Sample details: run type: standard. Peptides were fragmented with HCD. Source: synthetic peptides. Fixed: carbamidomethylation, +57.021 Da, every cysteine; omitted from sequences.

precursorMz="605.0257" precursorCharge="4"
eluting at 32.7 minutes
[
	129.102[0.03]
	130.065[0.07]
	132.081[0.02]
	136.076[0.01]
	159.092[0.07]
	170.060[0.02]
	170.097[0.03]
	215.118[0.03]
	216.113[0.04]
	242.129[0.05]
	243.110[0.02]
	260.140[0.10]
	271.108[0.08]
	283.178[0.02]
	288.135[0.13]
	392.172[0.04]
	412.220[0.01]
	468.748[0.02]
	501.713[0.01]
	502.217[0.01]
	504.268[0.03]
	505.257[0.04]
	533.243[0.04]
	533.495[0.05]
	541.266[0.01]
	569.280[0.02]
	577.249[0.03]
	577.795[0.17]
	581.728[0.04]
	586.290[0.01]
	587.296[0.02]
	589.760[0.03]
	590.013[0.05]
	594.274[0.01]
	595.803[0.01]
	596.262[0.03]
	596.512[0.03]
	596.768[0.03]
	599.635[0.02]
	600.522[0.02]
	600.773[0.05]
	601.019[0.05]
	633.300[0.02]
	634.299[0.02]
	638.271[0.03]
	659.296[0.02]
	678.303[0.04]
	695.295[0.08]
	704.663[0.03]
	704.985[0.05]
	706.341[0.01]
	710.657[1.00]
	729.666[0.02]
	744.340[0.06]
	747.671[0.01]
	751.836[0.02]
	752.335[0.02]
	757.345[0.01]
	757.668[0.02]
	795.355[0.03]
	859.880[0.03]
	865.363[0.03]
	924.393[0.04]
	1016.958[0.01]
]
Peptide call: WTPGKEESLNLCHCAELGCR
Certainty: 0.99
Close rivals: none
PTMs: only the fixed ones; Bonds covered: 16 of 19; Measured neutral mass: 2416.074 Da; Residues the ladder does not order: C14-A15, G18-R20
Explained peaks:
[
	129.102[0.03] "none"
	130.065[0.07] "none"
	132.081[0.02] "none"
	136.076[0.01] "none"
	159.092[0.07] "Imm-W"
	170.060[0.02] "none"
	170.097[0.03] "none"
	215.118[0.03] "none"
	216.113[0.04] "none"
	242.129[0.05] "none"
	243.110[0.02] "none"
	260.140[0.10] "a2"
	271.108[0.08] "none"
	283.178[0.02] "internal PGK"
	288.135[0.13] "b2"
	392.172[0.04] "y3"
	412.220[0.01] "internal PGKE"
	468.748[0.02] "none"
	501.713[0.01] "y8 2+"
	502.217[0.01] "y8 2+ 13C"
	504.268[0.03] "none"
	505.257[0.04] "y4"
	533.243[0.04] "y18 4+"
	533.495[0.05] "y18 4+ 13C"
	541.266[0.01] "internal PGKEE"
	569.280[0.02] "none"
	577.249[0.03] "none"
	577.795[0.17] "none"
	581.728[0.04] "y9 2+"
	586.290[0.01] "none"
	587.296[0.02] "none"
	589.760[0.03] "none"
	590.013[0.05] "none"
	594.274[0.01] "none"
	595.803[0.01] "none"
	596.262[0.03] "none"
	596.512[0.03] "none"
	596.768[0.03] "none"
	599.635[0.02] "none"
	600.522[0.02] "precursor-H2O 4+"
	600.773[0.05] "precursor-NH3 4+"
	601.019[0.05] "precursor-NH3 4+ 13C"
	633.300[0.02] "none"
	634.299[0.02] "y5"
	638.271[0.03] "y10 2+"
	659.296[0.02] "y16 3+"
	678.303[0.04] "y17 3+"
	695.295[0.08] "y11 2+"
	704.663[0.03] "none"
	704.985[0.05] "none"
	706.341[0.01] "none"
	710.657[1.00] "y18 3+"
	729.666[0.02] "none"
	744.340[0.06] "y19 3+"
	747.671[0.01] "none"
	751.836[0.02] "y12 2+"
	752.335[0.02] "y12 2+ 13C"
	757.345[0.01] "none"
	757.668[0.02] "none"
	795.355[0.03] "y13 2+"
	859.880[0.03] "y14 2+"
	865.363[0.03] "y7"
	924.393[0.04] "y15 2+"
	1016.958[0.01] "y17 2+"
]